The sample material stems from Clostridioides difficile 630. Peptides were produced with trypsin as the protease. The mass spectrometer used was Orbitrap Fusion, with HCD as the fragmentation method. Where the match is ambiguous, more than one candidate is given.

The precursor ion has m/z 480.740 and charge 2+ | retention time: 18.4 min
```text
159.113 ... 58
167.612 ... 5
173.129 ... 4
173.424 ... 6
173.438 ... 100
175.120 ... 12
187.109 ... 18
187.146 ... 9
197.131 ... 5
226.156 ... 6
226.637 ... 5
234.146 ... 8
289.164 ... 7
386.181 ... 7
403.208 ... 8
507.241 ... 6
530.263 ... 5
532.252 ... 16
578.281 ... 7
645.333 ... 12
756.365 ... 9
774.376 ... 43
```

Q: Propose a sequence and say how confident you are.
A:
#1 SVEIENNR, probability 99%

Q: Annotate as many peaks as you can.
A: y1 175.120, y2 289.164, y3 403.208, y4 532.252, y5 645.333, y6 774.376, b2 187.109, y3-NH3 386.181, y6-H2O 756.365, a2 159.113

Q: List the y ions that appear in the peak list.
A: y1, y2, y3, y4, y5 and y6.